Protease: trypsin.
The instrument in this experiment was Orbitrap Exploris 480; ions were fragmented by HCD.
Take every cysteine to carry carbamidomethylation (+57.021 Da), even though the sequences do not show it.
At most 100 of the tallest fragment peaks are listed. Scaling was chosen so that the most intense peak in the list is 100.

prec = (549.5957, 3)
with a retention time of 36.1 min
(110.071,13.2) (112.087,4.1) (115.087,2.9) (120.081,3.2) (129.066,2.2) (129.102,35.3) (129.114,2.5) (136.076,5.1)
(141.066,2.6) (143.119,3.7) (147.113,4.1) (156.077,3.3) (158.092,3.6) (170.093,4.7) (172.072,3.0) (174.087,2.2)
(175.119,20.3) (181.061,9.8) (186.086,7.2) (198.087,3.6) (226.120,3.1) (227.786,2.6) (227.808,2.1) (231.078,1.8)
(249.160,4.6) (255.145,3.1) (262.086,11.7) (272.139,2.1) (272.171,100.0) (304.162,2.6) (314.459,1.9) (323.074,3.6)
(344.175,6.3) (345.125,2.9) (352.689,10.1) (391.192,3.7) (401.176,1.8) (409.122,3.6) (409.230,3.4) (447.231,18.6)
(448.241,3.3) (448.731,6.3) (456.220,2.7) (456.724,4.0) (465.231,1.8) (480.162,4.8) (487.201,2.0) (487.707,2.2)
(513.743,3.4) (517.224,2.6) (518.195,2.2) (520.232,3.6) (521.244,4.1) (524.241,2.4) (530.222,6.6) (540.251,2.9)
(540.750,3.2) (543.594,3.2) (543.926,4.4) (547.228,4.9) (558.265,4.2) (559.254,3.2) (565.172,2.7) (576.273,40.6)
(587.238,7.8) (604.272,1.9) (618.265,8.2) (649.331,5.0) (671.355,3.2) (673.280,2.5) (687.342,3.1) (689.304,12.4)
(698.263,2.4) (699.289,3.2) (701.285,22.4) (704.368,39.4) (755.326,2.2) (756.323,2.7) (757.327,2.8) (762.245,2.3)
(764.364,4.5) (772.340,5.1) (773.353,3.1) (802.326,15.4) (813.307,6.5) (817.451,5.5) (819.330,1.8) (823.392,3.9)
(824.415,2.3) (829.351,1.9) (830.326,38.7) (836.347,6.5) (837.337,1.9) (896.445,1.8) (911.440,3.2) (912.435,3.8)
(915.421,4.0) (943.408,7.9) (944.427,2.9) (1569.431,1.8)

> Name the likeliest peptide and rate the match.
RDEEGNEIKESNAR
Match confidence: 99%

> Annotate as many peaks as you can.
[(112.087, "imm(R-NH3)"), (129.114, "a1"), (158.092, "y1-NH3"), (175.119, "y1"), (344.175, "y6-NH3²⁺"), (352.689, "y6²⁺"), (401.176, "b3"), (409.230, "y7²⁺"), (447.231, "y4"), (530.222, "b4"), (543.594, "p-H2O³⁺"), (543.926, "p-H2O³⁺ M+1"), (558.265, "y5-H2O"), (576.273, "y5"), (587.238, "b5"), (687.342, "y6-NH3"), (701.285, "b6"), (704.368, "y6"), (802.326, "a7"), (813.307, "b7-NH3"), (817.451, "y7"), (830.326, "b7"), (915.421, "a8"), (943.408, "b8")]
Further peaks fit a co-eluting peptide: NM[+15.9949]M[+15.9949]AACDPR/2 at m/z 549.21, with b2 262.086, y2 272.171, b3 409.122, y4 547.228, y5 618.265, y6 689.304